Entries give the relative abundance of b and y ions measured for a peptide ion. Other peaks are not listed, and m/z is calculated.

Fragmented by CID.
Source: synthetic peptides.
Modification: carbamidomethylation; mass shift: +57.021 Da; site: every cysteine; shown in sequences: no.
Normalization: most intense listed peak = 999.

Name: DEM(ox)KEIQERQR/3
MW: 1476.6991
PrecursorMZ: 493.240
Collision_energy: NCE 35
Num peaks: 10
230.1430 133 y3²⁺
245.0768 200 b2
358.6935 67 y5²⁺
392.1122 67 b3
415.2356 932 y6²⁺
445.6998 200 b7²⁺
479.7569 932 y7²⁺
543.8044 999 y8²⁺
617.3221 466 y9²⁺
649.2498 133 b5

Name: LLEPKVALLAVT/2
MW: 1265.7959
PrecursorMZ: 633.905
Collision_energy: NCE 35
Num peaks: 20
219.1339 30 y2
227.1754 30 b2
290.1711 20 y3
356.2180 70 b3
403.2551 20 y4
453.2708 10 b4
489.3233 70 b9²⁺
516.3392 20 y5
520.8212 30 y10²⁺
524.8419 869 b10²⁺
574.3761 999 b11²⁺
577.3632 30 y11²⁺
581.3657 20 b5
680.4341 20 b6
751.4713 30 b7
864.5553 40 b8
911.5924 80 y9
977.6394 120 b9
1040.6350 20 y10
1048.6765 300 b10

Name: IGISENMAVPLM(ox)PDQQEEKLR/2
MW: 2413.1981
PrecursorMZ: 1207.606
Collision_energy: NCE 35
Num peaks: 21
416.2980 10 y3
545.3406 20 y4
614.3144 30 b6
745.3549 20 b7
750.3798 10 y12²⁺
799.9140 50 y13²⁺
802.4418 71 y6
816.3920 30 b8
915.4604 131 b9
930.5003 131 y7
957.9742 30 y16²⁺
1066.0116 20 y18²⁺
1125.5973 30 b11
1142.5801 252 y9
1272.6327 40 b12
1289.6155 40 y10
1484.7124 30 b14
1499.7522 999 y12
1598.8207 91 y13
1669.8578 50 y14
1800.8983 10 y15

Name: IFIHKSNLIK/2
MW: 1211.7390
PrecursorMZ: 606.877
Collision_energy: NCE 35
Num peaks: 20
260.1969 69 y2
261.1598 276 b2
287.6816 23 y5²⁺
373.2809 34 y3
374.2438 46 b3
420.7400 413 b7²⁺
477.2820 999 b8²⁺
487.3239 57 y4
511.3027 287 b4
533.8240 264 b9²⁺
550.3348 379 y9²⁺
574.3559 632 y5
639.3977 184 b5
702.4509 494 y6
726.4297 46 b6
839.5098 712 y7
840.4727 276 b7
952.5938 310 y8
953.5567 287 b8
1066.6407 402 b9

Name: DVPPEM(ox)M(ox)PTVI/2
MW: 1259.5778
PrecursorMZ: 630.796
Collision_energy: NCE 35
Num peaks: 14
215.1026 154 b2
231.1703 77 y2
332.2180 307 y3
429.2708 768 y4
538.2507 307 b5
576.3062 691 y5
685.2861 538 b6
723.3416 307 y6
832.3215 999 b7
852.3842 154 y7
949.4369 77 y8
1030.4220 461 b9
1046.4896 384 y9
1129.4904 538 b10